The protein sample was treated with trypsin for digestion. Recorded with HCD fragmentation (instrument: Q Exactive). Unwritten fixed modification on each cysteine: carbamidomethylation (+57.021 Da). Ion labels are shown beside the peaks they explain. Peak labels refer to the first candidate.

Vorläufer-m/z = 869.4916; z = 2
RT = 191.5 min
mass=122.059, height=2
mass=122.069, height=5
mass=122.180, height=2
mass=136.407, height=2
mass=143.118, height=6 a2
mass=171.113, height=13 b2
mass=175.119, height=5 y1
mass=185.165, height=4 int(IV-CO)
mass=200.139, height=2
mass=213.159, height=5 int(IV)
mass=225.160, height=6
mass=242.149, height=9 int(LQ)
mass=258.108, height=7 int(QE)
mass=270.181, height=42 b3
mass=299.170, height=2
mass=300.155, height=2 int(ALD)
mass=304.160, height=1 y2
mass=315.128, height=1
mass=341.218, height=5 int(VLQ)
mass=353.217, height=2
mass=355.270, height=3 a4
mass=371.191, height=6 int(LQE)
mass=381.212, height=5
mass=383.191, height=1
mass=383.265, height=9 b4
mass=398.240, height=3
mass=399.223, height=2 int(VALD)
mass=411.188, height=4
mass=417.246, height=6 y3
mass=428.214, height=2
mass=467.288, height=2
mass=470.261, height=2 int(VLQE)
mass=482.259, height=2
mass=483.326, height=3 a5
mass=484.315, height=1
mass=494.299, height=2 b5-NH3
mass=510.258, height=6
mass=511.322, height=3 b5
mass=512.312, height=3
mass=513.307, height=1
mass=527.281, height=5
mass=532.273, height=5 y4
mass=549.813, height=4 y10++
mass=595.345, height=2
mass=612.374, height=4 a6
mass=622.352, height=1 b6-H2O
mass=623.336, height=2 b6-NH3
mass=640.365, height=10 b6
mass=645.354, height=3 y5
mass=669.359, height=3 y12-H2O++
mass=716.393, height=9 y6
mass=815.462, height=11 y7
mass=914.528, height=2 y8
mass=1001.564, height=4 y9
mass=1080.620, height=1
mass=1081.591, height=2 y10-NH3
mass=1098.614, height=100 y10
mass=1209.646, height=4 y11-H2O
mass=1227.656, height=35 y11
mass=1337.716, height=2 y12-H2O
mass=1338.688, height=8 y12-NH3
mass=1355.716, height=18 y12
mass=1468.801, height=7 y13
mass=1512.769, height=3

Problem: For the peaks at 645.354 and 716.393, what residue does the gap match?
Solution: The gap amounts to 71.039; the matching residue is alanine (A) at residue mass 71.037.

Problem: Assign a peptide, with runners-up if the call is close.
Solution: GIVLQEPSVVALDLER
Assignment confidence: near certain

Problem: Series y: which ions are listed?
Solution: y1, y2, y3, y4, y5, y6, y7, y8, y9, y10, y11, y12 and y13.